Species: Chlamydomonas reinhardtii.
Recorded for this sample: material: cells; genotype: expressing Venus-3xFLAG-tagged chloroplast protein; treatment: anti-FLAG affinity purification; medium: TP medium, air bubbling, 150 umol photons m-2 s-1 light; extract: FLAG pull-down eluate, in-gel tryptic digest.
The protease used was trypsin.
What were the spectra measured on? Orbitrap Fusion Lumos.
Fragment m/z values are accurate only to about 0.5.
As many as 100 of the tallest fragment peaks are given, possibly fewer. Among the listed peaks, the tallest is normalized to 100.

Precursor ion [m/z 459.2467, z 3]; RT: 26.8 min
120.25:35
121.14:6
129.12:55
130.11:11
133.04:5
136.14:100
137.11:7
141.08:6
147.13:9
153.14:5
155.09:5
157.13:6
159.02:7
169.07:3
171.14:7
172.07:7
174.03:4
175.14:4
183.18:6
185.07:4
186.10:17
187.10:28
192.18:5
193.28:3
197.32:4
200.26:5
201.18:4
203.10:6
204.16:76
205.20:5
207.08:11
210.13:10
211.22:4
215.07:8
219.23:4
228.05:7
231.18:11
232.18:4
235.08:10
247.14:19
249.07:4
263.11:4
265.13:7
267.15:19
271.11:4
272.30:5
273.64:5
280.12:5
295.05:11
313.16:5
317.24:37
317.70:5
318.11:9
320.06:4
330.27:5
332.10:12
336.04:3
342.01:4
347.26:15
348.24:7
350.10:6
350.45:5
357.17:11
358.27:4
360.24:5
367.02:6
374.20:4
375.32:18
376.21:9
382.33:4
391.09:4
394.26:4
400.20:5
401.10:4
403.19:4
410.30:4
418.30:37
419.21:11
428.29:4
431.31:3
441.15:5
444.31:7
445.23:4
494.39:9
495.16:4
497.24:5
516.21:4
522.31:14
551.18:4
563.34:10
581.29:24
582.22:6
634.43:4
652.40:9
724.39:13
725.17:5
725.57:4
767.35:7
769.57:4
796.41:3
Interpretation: KVFFSDAYTLGK (confidence 99%)
Elemental formula: C66H98N14O18
Matched intensity: 53%
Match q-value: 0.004
Species: Chlamydomonas reinhardtii
Neutral mass: 1374.718 Da
Residues whose order the peaks leave open: K1-F4, S5-D6
Ion assignments:
mz,ion
120.25,imm(F)
129.12,y1-H2O
136.14,imm(Y)
147.13,y1
186.10,y2-H2O
187.10,y2-NH3
204.16,y2
210.13,b2-H2O
317.24,y3
347.26,a3
357.17,b3-H2O
375.32,b3 or y7-H2O²⁺
418.30,y4
419.21,y4 isotope
522.31,b4
563.34,y5-H2O
581.29,y5
582.22,y5 isotope
652.40,y6
724.39,b6